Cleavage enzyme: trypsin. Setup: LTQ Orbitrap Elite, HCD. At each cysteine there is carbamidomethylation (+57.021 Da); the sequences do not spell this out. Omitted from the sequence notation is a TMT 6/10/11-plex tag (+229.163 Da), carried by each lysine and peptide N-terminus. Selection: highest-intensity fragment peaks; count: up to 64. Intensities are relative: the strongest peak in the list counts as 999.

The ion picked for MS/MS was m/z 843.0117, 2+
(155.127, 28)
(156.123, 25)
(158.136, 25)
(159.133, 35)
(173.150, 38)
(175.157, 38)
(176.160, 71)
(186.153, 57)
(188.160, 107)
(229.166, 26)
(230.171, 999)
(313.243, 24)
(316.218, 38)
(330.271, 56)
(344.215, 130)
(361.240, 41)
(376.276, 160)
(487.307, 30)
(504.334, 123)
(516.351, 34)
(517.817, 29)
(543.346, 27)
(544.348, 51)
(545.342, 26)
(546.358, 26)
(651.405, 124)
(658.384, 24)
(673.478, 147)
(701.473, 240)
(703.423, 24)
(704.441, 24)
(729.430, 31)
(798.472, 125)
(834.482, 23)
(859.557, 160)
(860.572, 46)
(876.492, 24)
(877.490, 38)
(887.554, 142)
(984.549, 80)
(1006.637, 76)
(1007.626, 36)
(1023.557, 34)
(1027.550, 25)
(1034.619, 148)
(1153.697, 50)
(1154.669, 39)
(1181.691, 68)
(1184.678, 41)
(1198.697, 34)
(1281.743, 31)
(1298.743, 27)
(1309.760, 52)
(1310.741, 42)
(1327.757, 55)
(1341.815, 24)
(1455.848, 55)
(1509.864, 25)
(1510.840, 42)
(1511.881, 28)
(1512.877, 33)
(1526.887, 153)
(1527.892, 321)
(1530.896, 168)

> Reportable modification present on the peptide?
Modifications to report: none.

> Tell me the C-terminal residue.
Lysine (K)

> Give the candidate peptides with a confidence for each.
NKWFFQK (99%)

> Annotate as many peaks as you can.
{"cleaved tag": 230.171, "a1": 316.218, "b1": 344.215, "y1": 376.276, "y2-NH3": 487.307, "y2": 504.334, "b4++": 517.817, "y3": 651.405, "a2": 673.478, "b2": 701.473, "y4": 798.472, "a3": 859.557, "b3": 887.554, "y5": 984.549, "b4": 1034.619, "a5": 1153.697, "b5": 1181.691, "b6": 1309.760, "y6": 1341.815}

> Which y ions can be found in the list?
y1, y2, y3, y4, y5 and y6.

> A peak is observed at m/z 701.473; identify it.
Peak at m/z 701.473, assigned b2: the first 2 residues (NK), charge 1+.

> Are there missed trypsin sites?
The peptide has 1, after K2.

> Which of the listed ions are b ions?
b1, b2, b3, b4, b5 and b6.